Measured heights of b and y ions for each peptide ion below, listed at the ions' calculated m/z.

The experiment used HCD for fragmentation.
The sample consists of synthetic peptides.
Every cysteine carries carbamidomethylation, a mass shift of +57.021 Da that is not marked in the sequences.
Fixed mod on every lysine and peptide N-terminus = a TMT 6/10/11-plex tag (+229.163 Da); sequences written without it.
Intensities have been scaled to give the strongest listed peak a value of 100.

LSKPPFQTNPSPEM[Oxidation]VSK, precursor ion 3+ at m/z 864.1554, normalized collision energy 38
1471.8673 [11] "b9"
1357.8243 [3] "b8"
1334.6824 [1] "y10"
1256.7767 [8] "b7"
1233.6346 [1] "y9"
1128.7181 [6] "b6"
1119.5917 [8] "y8"
1022.5389 [3] "y7"
941.5273 [4] "b13++"
935.5070 [17] "y6"
902.4611 [2] "y14++"
884.5970 [5] "b4"
838.4542 [4] "y5"
828.4797 [18] "b11++"
787.5442 [61] "b3"
784.9637 [8] "b10++"
736.4373 [100] "b9++"
709.4116 [11] "y4"
679.4158 [34] "b8++"
667.8448 [2] "y10++"
628.8920 [67] "b7++"
564.8627 [42] "b6++"
562.3762 [39] "y3"
560.2995 [4] "y8++"
511.7731 [3] "y7++"
491.3285 [1] "b5++"
468.2571 [21] "y6++"
463.3078 [84] "y2"
442.8021 [12] "b4++"
430.2863 [18] "b2"
394.2757 [34] "b3++"
376.2757 [39] "y1"
355.2094 [3] "y4++"
343.2543 [26] "b1"

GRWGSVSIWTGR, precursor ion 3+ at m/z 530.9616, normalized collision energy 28
1148.5847 [11] "y10"
1072.6101 [16] "b8"
962.5054 [14] "y9"
959.5260 [11] "b7"
905.4839 [13] "y8"
818.4519 [17] "y7"
719.3835 [100] "y6"
708.8829 [36] "b11++"
680.3722 [34] "b10++"
632.3515 [26] "y5"
629.8483 [49] "b9++"
536.8087 [44] "b8++"
519.2674 [78] "y4"
480.2667 [30] "b7++"
443.2928 [5] "b2"
436.7506 [7] "b6++"
387.2164 [14] "b5++"
343.7004 [6] "b4++"
333.1881 [25] "y3"
232.1404 [10] "y2"
222.1500 [20] "b2++"
175.1190 [67] "y1"

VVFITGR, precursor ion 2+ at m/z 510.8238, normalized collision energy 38
789.5072 [13] "b5"
692.4090 [55] "y6"
688.4595 [42] "b4"
593.3406 [25] "y5"
575.3754 [100] "b3"
446.2722 [9] "y4"
428.3070 [53] "b2"
333.1881 [10] "y3"
329.2386 [60] "b1"
232.1404 [10] "y2"
175.1190 [54] "y1"

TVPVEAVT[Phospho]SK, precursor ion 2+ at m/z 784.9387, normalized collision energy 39
925.5556 [3] "b7"
826.4872 [7] "b6"
755.4501 [10] "b5"
626.4075 [7] "b4"
527.3391 [3] "b3"
463.3078 [18] "y2"
430.2863 [100] "b2"
376.2757 [30] "y1"
331.2179 [66] "b1"

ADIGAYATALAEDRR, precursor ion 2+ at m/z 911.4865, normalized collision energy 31
1647.8540 [8] "b14"
1491.7528 [17] "b13"
1406.7386 [6] "y13"
1376.7260 [4] "b12"
1176.6462 [11] "b10"
1063.5621 [9] "b9"
1002.5327 [5] "y9"
992.5250 [7] "b8"
931.4955 [4] "y8"
891.4774 [12] "b7"
824.4306 [38] "b14++"
820.4402 [15] "b6"
761.3864 [5] "y14++"
703.8730 [73] "y13++"
657.3769 [21] "b5"
586.3398 [15] "b4"
529.3184 [18] "b3"
446.2470 [10] "y3"
416.2343 [89] "b2"
331.2201 [95] "y2"
301.2073 [12] "b1"
175.1190 [100] "y1"

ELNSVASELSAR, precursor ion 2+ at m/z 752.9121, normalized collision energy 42
1172.6360 [3] "b9"
1146.6113 [22] "y11"
1059.5520 [16] "b8"
1033.5272 [19] "y10"
930.5094 [18] "b7"
919.4843 [16] "y9"
843.4774 [25] "b6"
832.4523 [11] "y8"
772.4402 [39] "b5"
733.3839 [18] "y7"
673.3718 [72] "b4"
662.3468 [12] "y6"
586.3398 [37] "b3"
575.3148 [7] "y5"
472.2969 [29] "b2"
446.2722 [51] "y4"
359.2128 [100] "b1"
333.1881 [12] "y3"
246.1561 [16] "y2"
175.1190 [95] "y1"

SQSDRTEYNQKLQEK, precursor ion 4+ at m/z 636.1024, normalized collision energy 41
1438.6760 [6] "b10"
1310.6174 [6] "b9"
1196.5745 [3] "b8"
1083.5632 [6] "b14++"
1033.5111 [9] "b7"
1019.0419 [3] "b13++"
955.0126 [6] "b12++"
898.4706 [3] "b11++"
869.9906 [37] "y10++"
819.4668 [14] "y9++"
803.4209 [6] "b5"
754.9455 [34] "y8++"
746.4610 [71] "y4"
742.4024 [9] "y14+++"
722.7112 [14] "b14+++"
719.8416 [14] "b10++"
699.7162 [6] "y13+++"
679.6970 [11] "b13+++"
673.4138 [34] "y7++"
670.7055 [11] "y12+++"
655.8124 [17] "b9++"
647.3198 [100] "b4"
637.0109 [11] "b12+++"
633.3769 [74] "y3"
632.3632 [51] "y11+++"
599.3162 [20] "b11+++"
598.7909 [6] "b8++"
552.3631 [26] "y5++"
532.2928 [23] "b3"
517.2592 [34] "b7++"
505.3183 [60] "y2"
452.7379 [6] "b6++"
445.2608 [29] "b2"
402.2141 [26] "b5++"
376.2757 [80] "y1"
317.2022 [26] "b1"

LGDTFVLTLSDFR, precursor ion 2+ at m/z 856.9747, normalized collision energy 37
1538.8303 [2] "b12"
1391.7620 [9] "b11"
1370.6951 [7] "y12"
1313.6736 [1] "y11"
1198.6466 [13] "y10"
1189.7030 [1] "b9"
1097.5990 [3] "y9"
1076.6189 [6] "b8"
975.5712 [11] "b7"
950.5306 [3] "y8"
862.4872 [20] "b6"
851.4622 [4] "y7"
763.4188 [20] "b5"
738.3781 [3] "y6"
637.3304 [2] "y5"
616.3503 [9] "b4"
524.2463 [2] "y4"
515.3027 [34] "b3"
437.2143 [2] "y3"
400.2757 [4] "b2"
343.2543 [12] "b1"
322.1874 [100] "y2"
175.1190 [14] "y1"

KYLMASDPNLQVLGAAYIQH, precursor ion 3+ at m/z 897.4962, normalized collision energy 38
1478.8077 [2] "b9"
1267.7120 [19] "b7"
1152.6852 [3] "b6"
1065.6531 [4] "b5"
995.0658 [2] "b14++"
994.6160 [5] "b4"
971.5309 [1] "y9"
910.0131 [8] "b12++"
872.4625 [4] "y8"
863.5755 [5] "b3"
860.4788 [21] "b11++"
796.4495 [21] "b10++"
759.3784 [6] "y7"
750.4915 [4] "b2"
739.9075 [53] "b9++"
702.3569 [2] "y6"
682.8860 [6] "b8++"
634.3597 [100] "b7++"
631.3198 [4] "y5"
587.4281 [7] "b1"
576.8462 [6] "b6++"
560.2827 [4] "y4"
533.3302 [11] "b5++"
497.8116 [12] "b4++"
432.2914 [12] "b3++"
397.2194 [7] "y3"
380.1928 [1] "y7++"
375.7494 [5] "b2++"
294.2177 [2] "b1++"
284.1353 [7] "y2"
156.0768 [35] "y1"

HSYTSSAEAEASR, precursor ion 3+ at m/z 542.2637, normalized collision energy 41
1008.4592 [10] "y10"
907.4116 [28] "y9"
892.4362 [6] "b6"
820.3795 [39] "y8"
805.4042 [5] "b5"
733.3475 [50] "y7"
718.3721 [19] "b4"
662.3104 [67] "y6"
617.3245 [47] "b3"
533.2678 [100] "y5"
462.2307 [34] "y4"
454.2611 [91] "b2"
446.7217 [5] "b6++"
403.2057 [10] "b5++"
367.2291 [58] "b1"
359.6897 [29] "b4++"
333.1881 [49] "y3"
309.1659 [23] "b3++"
262.1510 [13] "y2"
227.6342 [17] "b2++"
184.1182 [8] "b1++"
175.1190 [32] "y1"